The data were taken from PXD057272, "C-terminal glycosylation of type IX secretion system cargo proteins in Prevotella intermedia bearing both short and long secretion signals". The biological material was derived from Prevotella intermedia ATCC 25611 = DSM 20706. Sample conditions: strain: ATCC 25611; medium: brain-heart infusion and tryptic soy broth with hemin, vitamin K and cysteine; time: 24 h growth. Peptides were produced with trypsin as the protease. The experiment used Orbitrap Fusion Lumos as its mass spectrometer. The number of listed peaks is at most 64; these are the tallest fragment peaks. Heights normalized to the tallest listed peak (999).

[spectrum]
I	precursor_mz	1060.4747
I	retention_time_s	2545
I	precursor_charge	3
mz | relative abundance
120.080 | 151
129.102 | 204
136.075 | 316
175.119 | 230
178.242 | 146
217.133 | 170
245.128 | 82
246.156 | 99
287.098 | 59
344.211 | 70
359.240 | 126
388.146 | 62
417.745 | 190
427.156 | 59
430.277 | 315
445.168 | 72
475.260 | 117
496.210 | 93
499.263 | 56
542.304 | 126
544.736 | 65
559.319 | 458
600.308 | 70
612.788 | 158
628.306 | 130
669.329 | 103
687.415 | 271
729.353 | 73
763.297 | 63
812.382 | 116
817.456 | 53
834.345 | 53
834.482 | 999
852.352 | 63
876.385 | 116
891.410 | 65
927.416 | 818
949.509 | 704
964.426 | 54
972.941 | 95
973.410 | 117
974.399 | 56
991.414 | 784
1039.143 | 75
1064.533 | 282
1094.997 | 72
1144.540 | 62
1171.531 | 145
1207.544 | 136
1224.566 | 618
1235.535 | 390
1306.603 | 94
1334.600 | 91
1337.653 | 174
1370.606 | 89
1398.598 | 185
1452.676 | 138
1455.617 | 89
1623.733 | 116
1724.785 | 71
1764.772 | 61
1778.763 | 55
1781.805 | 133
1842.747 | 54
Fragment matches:
120.080,Imm-F
136.075,Imm-Y
175.119,y1
217.133,int(PF-CO)
245.128,int(PF)
246.156,y2
287.098,int(GND)
344.211,y6++
359.240,y3
388.146,int(TGND)
417.745,y7++
430.277,y4
475.260,y8++
496.210,b8++
499.263,b4
544.736,b9++
559.319,y5
600.308,a5
612.788,y10++
628.306,b5
669.329,y11++
687.415,y6
729.353,b6
812.382,y14++
817.456,y7-NH3
834.482,y7
876.385,b7
891.410,y16++
927.416,b8-CH4SO
949.509,y8
964.426,y17-NH3++
972.941,y17++
973.410,b8-H2O
991.414,b8
1039.143,parent-CH4SO+++
1064.533,y9
1094.997,y19++
1171.531,b10-CH4SO
1207.544,y10-NH3
1224.566,y10
1235.535,b10
1334.600,b11-CH4SO
1337.653,y11
1370.606,a11
1398.598,b11
1452.676,y12
1455.617,b12
1623.733,y14
1724.785,y15
1764.772,y16-NH3
1778.763,b16-CH4SO
1781.805,y16
1842.747,b16
Best match: IDRNETM(ox)DPFYGTGNDIC(cam)DDFKEALAR
Conf.: high, 99%
Modifications: oxidation on M7 and carbamidomethylation on C18
Theoretical neutral mass: 3178.3972 Da
Backbone bonds with an ion: 22 of 26
Observed mass: 3178.402 Da
Residues whose order the peaks leave open: I1-N4, G14-N15